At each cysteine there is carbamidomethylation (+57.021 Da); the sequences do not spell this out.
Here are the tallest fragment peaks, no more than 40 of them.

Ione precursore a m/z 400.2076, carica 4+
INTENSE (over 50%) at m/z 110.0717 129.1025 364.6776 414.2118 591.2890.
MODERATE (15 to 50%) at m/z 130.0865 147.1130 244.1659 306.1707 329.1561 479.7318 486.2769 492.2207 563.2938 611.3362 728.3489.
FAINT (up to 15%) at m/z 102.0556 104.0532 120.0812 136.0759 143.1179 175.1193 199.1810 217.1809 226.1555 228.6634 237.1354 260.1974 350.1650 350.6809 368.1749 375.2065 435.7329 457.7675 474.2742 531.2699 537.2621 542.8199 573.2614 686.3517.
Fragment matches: y1 147.1130 | y2 260.1974 | y1-18 129.1025 | y1-17 130.0865 | Imm-E 102.0556 | Imm-H 110.0717
Ranking:
  LKELDEEHSQELK | 60%

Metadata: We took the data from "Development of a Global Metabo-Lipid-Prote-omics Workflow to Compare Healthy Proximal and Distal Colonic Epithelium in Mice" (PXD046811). Sample source (organism): Mus musculus. Digestion was done with trypsin. Fragment spectra were generated by HCD and measured on Q Exactive HF-X.